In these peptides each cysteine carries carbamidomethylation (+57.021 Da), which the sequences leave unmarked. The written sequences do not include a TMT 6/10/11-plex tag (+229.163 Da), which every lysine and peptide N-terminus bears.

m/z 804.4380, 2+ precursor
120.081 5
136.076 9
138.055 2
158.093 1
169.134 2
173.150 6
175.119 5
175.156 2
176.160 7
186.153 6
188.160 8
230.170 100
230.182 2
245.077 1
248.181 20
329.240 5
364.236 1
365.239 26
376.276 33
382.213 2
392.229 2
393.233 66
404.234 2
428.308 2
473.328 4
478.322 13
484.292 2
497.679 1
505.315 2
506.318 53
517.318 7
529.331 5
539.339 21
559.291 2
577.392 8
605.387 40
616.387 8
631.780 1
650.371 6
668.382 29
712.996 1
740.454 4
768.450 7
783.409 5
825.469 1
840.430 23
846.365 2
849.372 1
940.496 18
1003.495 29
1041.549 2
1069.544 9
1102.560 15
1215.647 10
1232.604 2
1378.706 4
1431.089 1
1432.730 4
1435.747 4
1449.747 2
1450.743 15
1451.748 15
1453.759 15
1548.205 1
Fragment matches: y1 at 376.276, y2 at 539.339, y3 at 668.382, y4 at 783.409, y5 at 840.430, y6 at 1003.495, y7 at 1102.560, y8 at 1215.647, b1 at 393.233, b2 at 506.318, b3 at 605.387, b4 at 768.450, b5 at 825.469, b6 at 940.496, b7 at 1069.544, b8 at 1232.604, y3-H2O at 650.371, a1 at 365.239, a2 at 478.322, a3 at 577.392, a4 at 740.454, a7 at 1041.549, internal DE at 245.077, imm Y at 136.076, tag ion at 230.170
Sequence: YLVYGDEYK
How sure: 0.99
Not ruled out: -
PTMs: only the fixed ones | Formula: C71[13C]8H116N12[15N]2O21 | Calculated monoisotopic mass: 1606.8649 Da | Share of listed intensity explained: 75% | Bonds covered: 8 of 8 | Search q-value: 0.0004 | Source protein: E3 ubiquitin-protein ligase RNF213 (RNF213, Q63HN8) | Residues: 4327-4335

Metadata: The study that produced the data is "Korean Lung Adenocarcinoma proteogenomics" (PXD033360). Sample origin: Homo sapiens. The sample: material: lung tissue; clinical group: never-smoker lung adenocarcinoma without EGFR or ALK alteration; extract: tryptic peptides, high-pH reversed-phase fraction, global proteome; fraction: 2. The protease used was trypsin. Instrument: Q Exactive; fragmentation: HCD.